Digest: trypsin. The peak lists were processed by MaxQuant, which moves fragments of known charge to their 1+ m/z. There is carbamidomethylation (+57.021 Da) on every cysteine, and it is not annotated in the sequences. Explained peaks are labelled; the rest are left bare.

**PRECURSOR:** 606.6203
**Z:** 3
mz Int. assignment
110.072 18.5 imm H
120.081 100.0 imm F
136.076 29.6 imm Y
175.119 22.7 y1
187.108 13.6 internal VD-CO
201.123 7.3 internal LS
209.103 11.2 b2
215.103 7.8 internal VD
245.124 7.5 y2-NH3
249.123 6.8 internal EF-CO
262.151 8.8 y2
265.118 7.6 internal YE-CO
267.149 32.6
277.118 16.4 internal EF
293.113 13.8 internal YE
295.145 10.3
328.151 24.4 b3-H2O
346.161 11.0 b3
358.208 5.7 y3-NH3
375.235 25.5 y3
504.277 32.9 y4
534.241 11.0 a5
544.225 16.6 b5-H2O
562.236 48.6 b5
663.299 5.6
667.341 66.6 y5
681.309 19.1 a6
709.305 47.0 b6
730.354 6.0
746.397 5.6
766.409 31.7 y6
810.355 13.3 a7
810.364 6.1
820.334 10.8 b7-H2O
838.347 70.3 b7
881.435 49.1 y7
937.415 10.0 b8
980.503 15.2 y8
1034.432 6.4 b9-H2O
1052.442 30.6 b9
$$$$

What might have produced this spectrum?
HAHSEFEVDVYELSR
Match probability: 0.99
Competing matches: none

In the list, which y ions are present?
y1, y2, y3, y4, y5, y6, y7 and y8.

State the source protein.
DNA helicase (LOC118267387, A0A9R0D1R2, Spodoptera frugiperda), residues 1281 to 1295; the same sequence is also encoded elsewhere (other genes: 1).

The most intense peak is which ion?
At m/z 120.081 the ion is imm F, which denotes the immonium ion of phenylalanine.